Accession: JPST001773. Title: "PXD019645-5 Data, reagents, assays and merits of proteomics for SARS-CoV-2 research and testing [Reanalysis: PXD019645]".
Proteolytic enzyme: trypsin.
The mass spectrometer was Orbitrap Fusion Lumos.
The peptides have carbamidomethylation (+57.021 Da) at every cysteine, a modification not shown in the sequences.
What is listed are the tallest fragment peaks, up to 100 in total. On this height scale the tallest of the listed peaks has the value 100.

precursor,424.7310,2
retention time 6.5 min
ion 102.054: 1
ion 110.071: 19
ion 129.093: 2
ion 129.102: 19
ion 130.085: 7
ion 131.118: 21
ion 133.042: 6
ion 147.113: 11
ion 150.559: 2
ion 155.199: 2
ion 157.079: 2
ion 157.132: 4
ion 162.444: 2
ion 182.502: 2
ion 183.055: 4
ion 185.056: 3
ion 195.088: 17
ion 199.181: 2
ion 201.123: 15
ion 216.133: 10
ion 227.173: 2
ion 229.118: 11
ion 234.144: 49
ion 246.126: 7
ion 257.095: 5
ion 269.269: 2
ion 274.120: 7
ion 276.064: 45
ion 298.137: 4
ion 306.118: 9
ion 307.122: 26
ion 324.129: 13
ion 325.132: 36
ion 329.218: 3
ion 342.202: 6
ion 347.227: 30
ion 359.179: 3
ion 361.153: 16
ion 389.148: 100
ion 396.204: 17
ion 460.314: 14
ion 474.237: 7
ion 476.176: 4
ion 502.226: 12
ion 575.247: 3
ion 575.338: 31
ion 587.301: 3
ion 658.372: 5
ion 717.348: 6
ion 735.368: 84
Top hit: ICDIISK (80%) / ICDLISK (20%)
Fragment annotation, taking the likeliest candidate:
y1-H2O	129.10
y1-NH3	130.09
imm C(cam)	133.04
y1	147.11
II-CO internal	199.18
IS internal	201.12
y2-H2O	216.13
II internal	227.17
DI internal	229.12
y2	234.14
a2	246.13
b2	274.12
CD internal	276.06
y3-H2O	329.22
DII internal	342.20
y3	347.23
y6-H2O^2	359.18
a3	361.15
b3	389.15
y4	460.31
a4	474.24
b4	502.23
y5	575.34
y6	735.37